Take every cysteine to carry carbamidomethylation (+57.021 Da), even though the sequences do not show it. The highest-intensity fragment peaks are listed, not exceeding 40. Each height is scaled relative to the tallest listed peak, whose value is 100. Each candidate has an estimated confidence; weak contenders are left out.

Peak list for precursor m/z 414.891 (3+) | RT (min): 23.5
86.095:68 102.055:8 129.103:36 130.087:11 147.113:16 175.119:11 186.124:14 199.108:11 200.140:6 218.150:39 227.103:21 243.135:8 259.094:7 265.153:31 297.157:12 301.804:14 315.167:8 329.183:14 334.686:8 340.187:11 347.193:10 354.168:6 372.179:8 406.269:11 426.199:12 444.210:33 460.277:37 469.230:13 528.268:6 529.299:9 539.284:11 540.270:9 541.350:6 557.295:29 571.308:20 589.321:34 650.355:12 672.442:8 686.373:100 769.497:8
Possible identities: {"GKEELPELEAK": "99%"}
Chemical formula: C54H91N13O20 | Matched intensity: 86% | Bond coverage: 9 of 10 | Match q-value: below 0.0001 | Observed mass: 1241.651 Da
Matched peaks: immonium L/I 86.10 | immonium E 102.06 | y1-18 129.10 | y1-17 130.09 | y1 147.11 | b2 186.12 | int PE-28 199.11 | y2-18 200.14 | y2 218.15 | int PE 227.10 | int EL 243.14 | int EE 259.09 | b3-18 297.16 | b3 315.17 | y3-18 329.18 | y6-18^2+ 334.69 | int ELP 340.19 | y3 347.19 | int EEL-18 354.17 | int EEL 372.18 | b4-18 426.20 | b4 444.21 | y4 460.28 | int EELP 469.23 | a5 529.30 | b5-18 539.28 | b5-17 540.27 | b5 557.30 | y5-18 571.31 | y5 589.32 | y6 686.37

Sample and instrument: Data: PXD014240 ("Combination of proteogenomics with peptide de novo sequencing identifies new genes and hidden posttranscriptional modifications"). Sample organism: Sordaria macrospora. Sample details: strain: R19027 (wild type); genotype: wild type; genome: PRJNA391581; material: mycelium; time: 7 days; medium: BMM liquid medium; method: trypsin digestion, pH 8. The digesting enzyme was trypsin.